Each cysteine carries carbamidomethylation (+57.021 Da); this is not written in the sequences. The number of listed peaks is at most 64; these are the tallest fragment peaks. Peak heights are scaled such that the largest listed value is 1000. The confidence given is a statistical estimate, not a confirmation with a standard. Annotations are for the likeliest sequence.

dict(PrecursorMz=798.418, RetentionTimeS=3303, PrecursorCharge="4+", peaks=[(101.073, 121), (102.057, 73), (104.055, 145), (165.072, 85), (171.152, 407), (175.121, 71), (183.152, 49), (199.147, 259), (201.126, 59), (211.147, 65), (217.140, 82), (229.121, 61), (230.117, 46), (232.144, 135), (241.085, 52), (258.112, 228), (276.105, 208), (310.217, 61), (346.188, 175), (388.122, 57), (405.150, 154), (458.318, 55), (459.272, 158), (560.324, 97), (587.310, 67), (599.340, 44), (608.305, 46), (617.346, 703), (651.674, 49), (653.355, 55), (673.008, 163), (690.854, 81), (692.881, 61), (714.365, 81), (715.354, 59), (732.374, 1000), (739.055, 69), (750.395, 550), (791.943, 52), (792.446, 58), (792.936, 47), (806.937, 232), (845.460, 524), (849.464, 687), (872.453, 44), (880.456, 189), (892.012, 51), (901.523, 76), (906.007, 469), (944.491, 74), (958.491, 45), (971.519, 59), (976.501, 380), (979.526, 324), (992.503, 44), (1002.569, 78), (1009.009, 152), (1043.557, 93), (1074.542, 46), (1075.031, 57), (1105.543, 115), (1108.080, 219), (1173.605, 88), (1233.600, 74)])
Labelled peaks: 175.121 y1 +R | 232.144 y2 +G | 346.188 y3 +N | 459.272 y4 +I | 560.324 y5 +T | 617.346 y6 +G | 732.374 y7 +D | 845.460 y8 +I | 976.501 y9 +M | 1105.543 y10 +E | 1233.600 y11 +Q | 199.147 b2 +VV | 791.943 b14++ | 849.464 b15++ +D | 906.007 b16++ +I | 979.526 b17++ +M[Oxidation] | 653.355 b17+++ | 1043.557 b18++ +Q | 1108.080 b19++ +E | 739.055 b19+++ | 1173.605 b20++ +M | 599.340 y6-H2O | 714.365 y7-H2O | 715.354 y7-NH3 | 958.491 y9-H2O | 608.305 y11-H2O++ | 171.152 a2 | 183.152 internal-PI-CO | 201.126 internal-DI-CO | 211.147 internal-PI | 229.121 internal-DI | 230.117 internal-QE-CO | 258.112 internal-QE | 276.105 internal-M[Oxidation]Q | 310.217 internal-VPI | 405.150 internal-M[Oxidation]QE | 101.073 Q immonium | 102.057 E immonium | 104.055 M immonium | 792.446 b14++ iso1
Leading candidate: VVPIVHNRPIEDVNDIM[Oxidation]QEMIDGTINGR, 99%
PTMs: oxidation on M17 | Molecular formula: C135H224N40O45S2 | Monoisotopic mass: 3189.5911 Da | Intensity explained: 76% | Order not shown by the fragments: P3-N14

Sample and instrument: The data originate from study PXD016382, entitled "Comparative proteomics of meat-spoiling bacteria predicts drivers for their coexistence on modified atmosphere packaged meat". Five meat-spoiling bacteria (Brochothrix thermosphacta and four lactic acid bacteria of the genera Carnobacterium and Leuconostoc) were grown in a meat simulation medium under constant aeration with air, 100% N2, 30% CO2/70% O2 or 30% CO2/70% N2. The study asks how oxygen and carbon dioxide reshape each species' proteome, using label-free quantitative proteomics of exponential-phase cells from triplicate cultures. Protease: trypsin. Spectra were recorded on Q Exactive HF-X using HCD fragmentation.